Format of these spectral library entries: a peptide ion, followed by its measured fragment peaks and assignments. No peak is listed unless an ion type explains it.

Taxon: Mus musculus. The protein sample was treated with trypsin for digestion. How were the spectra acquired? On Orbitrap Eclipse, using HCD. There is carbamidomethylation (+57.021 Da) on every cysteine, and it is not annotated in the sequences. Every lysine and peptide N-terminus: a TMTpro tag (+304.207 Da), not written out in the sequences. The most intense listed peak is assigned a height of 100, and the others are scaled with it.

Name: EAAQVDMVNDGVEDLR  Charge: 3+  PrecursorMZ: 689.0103
175.119 33 y1+
230.077 8 internal ND
288.203 100 y2+
305.214 21 cleaved tag
343.161 8 internal QVD
403.230 11 y3+
406.262 20 a1+
434.256 35 b1+
505.294 85 b2+
532.272 12 y4+
548.336 10 a3+
576.330 97 b3+
676.394 12 a4+
704.389 92 b4+
803.388 20 y7+
900.406 13 y8-NH3+
901.458 8 b6-NH3+
917.430 64 y8+
918.484 64 b6+
1016.499 22 y9+
1049.523 11 b7+
1147.541 12 y10+
1262.565 17 y11+
Probability correct: 99%